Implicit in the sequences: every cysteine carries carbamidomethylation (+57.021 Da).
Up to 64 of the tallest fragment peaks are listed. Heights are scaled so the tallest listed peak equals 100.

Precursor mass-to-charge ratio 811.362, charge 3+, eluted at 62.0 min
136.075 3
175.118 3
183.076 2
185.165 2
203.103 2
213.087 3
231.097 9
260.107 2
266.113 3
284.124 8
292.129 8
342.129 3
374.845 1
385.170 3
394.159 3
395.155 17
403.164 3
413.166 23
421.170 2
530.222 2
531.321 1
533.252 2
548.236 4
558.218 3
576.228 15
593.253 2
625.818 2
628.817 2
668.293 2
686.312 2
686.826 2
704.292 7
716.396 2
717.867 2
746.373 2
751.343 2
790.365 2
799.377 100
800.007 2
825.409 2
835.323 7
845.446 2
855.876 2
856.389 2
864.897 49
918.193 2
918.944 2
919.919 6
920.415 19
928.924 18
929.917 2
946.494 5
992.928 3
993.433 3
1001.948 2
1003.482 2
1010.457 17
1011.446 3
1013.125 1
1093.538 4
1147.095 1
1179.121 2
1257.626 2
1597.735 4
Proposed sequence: [Gln->pyro-Glu]-QATEYQMPEDYFTEQGKLDR (very strong)
Chemical formula: C106H154N26O38S
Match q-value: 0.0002
From protein: Pre-mRNA-splicing factor ATP-dependent RNA helicase-like protein cdc28 (cdc28, Q10752)
Location: 298-317
Taxon: Schizosaccharomyces pombe
Precursor neutral mass: 2431.064 Da
Order taken from the database: Q1-A2, P8-D10, Y11-F12, Q15-G16, K17-D19
Fragment matches:
136.075 3 Y immonium
175.118 3 y1
183.076 2 b2
185.165 2 none
203.103 2 int TE-28
213.087 3 int TE-18
231.097 9 int TE
260.107 2 int QM
266.113 3 b3-18
284.124 8 b3
292.129 8 int YQ
342.129 3 int PED
374.845 1 none
385.170 3 a4
394.159 3 int TEY
395.155 17 b4-18
403.164 3 int EYQ-18
413.166 23 b4
421.170 2 int EYQ
530.222 2 none
531.321 1 y4
533.252 2 none
548.236 4 a5
558.218 3 b5-18
576.228 15 b5
593.253 2 none
625.818 2 none
628.817 2 y10^2+
668.293 2 none
686.312 2 none
686.826 2 none
704.292 7 b6
716.396 2 y6
717.867 2 none
746.373 2 none
751.343 2 none
790.365 2 y13-18^2+
799.377 100 y13^2+
800.007 2 none
825.409 2 none
835.323 7 b7
845.446 2 y7
855.876 2 none
856.389 2 y14-17^2+
864.897 49 y14^2+
918.193 2 none
918.944 2 none
919.919 6 y15-18^2+
920.415 19 y15-17^2+
928.924 18 y15^2+
929.917 2 none
946.494 5 y8
992.928 3 none
993.433 3 none
1001.948 2 y16-17^2+
1003.482 2 none
1010.457 17 y16^2+
1011.446 3 none
1013.125 1 none
1093.538 4 none
1147.095 1 none
1179.121 2 none
1257.626 2 none
1597.735 4 y13

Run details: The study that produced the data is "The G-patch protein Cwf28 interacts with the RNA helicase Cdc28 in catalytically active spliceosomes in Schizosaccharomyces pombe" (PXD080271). Species: Schizosaccharomyces pombe. Sample details: strain: h- cwf28-TAP::KanMX4; genotype: Cwf28 C-terminally TAP-tagged; material: tandem affinity purification eluate from cells; treatment: bait: Cwf28-TAP; medium: YE + 5S, 32 °C; extract: tandem affinity purification, tryptic digest. Digestion of the proteins employed trypsin. Acquired on LTQ Orbitrap Elite with HCD.